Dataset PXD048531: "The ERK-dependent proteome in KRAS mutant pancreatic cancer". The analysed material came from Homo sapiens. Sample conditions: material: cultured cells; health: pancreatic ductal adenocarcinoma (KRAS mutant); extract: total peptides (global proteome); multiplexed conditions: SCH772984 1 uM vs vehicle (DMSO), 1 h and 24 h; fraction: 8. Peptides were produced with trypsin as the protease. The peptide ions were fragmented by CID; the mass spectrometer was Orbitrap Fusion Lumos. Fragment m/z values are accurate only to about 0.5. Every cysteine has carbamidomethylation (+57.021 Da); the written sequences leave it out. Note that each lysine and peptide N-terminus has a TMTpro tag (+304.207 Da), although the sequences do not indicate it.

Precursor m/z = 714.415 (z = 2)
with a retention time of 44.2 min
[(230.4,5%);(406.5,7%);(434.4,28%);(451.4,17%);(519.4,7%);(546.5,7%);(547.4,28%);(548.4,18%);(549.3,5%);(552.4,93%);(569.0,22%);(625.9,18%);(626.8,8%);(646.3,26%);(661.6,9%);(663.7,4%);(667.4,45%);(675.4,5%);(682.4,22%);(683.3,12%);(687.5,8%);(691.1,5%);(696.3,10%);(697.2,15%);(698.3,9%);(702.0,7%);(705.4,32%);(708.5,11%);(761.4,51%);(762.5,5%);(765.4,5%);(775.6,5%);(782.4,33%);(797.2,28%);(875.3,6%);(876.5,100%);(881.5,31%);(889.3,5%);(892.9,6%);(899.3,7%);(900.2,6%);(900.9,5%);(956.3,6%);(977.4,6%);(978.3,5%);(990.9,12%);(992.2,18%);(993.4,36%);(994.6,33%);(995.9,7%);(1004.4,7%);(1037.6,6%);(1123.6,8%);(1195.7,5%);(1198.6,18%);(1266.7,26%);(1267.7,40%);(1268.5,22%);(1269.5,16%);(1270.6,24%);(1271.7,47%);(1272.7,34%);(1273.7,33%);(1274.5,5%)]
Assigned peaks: 434.4 (b1+), 451.4 (y1+), 519.4 (a2+), 547.4 (b2+), 552.4 (y2+), 646.3 (b3+), 667.4 (y3+), 705.4 (precursor-H2O++), 761.4 (b4+), 762.5 (b4+ isotope), 765.4 (y4-NH3+), 782.4 (y4+), 876.5 (b5+), 881.5 (y5+), 994.6 (y6+)
Call: EIVDDTK
Estimated confidence: firm
Runners-up: none found
Backbone bonds with an ion: 6 of 6; From protein: Box C/D snoRNA protein 1 (ZNHIT6, Q9NWK9); Position in protein: 192-198; Species: Homo sapiens; Measured neutral mass: 1426.815 Da; Residues whose order the peaks leave open: none